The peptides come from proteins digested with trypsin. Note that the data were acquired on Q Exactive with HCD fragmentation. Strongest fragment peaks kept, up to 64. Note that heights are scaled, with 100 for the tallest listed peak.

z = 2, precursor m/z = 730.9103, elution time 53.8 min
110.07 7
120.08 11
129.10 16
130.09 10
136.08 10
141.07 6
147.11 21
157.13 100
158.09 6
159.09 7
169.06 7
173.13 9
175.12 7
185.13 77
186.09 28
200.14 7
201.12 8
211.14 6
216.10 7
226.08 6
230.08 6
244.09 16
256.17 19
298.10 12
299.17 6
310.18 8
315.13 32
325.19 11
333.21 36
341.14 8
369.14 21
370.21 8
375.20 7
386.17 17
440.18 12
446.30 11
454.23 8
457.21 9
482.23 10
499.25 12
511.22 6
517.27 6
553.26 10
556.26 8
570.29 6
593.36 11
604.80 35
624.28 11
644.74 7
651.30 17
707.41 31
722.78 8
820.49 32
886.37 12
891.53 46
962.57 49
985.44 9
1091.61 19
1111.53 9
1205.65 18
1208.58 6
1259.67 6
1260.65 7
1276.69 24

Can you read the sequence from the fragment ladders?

Precursor: m/z 730.9103; charge: 2+; neutral mass: 1459.806 Da.

The y ions, taken from the C-terminus, build up from water plus a proton (19.018):
y1 147.11: +128.09 = K
y3 333.21: +186.10 = a mass that would fit S + V
y4 446.30: +113.09 = L/I
y5 593.36: +147.06 = F
y6 707.41: +114.05 = N
y7 820.49: +113.08 = L/I
y8 891.53: +71.04 = A
y9 962.57: +71.04 = A
y10 1091.61: +129.04 = E
y11 1205.65: +114.04 = N
y12 1276.69: +71.04 = A
Last y ion to MH+: 184.12 = a mass that would fit A + L/I

In the b series, reading runs from the N-terminus and begins at a proton (1.007):
b2 185.13: +184.12 = a mass that would fit A + L/I
b3 256.17: +71.04 = A
b4 370.21: +114.04 = N
b5 499.25: +129.04 = E
b6 570.29: +71.04 = A

The steps fix [184.12]ANEAALNFL[186.10]K, where a mass stands for residues that they leave open. I and L are not distinguished.

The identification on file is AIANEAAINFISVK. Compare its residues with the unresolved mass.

Gap 184.12 -> AI (184.121)
Gap 186.10 -> SV (186.100)
The whole peptide comes to 1459.803 Da, against 1459.806 measured.

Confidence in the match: 99%
Fragment assignments: y1 (147.11), y3 (333.21), y4 (446.30), y5 (593.36), y6 (707.41), y7 (820.49), y8 (891.53), y9 (962.57), y10 (1091.61), y11 (1205.65), y12 (1276.69), b2 (185.13), b3 (256.17), b4 (370.21), b5 (499.25), b6 (570.29), y1-H2O (129.10), y1-NH3 (130.09), y12-NH3 (1259.67), b5-NH3 (482.23), b6-NH3 (553.26), a2 (157.13), internal AN-CO (158.09), internal IS-CO (173.13), internal AN (186.09), internal IS (201.12), internal NE-CO (216.10), internal NE-H2O (226.08), internal NE (244.09), internal IAN (299.17), internal ANE (315.13), internal INF (375.20), internal ANEA (386.17), immonium F (120.08)